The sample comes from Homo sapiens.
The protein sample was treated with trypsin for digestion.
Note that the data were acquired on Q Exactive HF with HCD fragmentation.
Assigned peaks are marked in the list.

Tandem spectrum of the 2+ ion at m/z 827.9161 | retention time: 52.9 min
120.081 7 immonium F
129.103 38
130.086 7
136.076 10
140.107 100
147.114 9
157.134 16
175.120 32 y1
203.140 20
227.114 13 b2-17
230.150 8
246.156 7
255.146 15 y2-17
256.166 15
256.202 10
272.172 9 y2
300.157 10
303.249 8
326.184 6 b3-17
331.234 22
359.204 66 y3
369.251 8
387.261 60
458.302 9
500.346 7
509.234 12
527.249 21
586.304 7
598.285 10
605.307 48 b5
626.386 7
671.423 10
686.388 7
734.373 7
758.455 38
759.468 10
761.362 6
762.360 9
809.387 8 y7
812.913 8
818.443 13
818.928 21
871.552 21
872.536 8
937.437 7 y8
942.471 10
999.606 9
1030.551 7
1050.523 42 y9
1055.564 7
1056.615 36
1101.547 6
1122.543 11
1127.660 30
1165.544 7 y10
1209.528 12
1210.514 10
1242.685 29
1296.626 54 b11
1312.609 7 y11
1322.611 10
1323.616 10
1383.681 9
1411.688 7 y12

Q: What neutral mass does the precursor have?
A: 1653.818 Da = 2 × (m/z − 1.00728).

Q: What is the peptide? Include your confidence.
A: SRVFDLQFSTDSPR
Assignment confidence: 99%

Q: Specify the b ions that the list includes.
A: b5 and b11.

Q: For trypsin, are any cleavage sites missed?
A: The sequence shows 1: after R2.

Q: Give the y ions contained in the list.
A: y1, y2, y3, y7, y8, y9, y10, y11 and y12.

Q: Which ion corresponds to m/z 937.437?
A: m/z 937.437, ion y8, the last 8 residues (QFSTDSPR), charge 1+.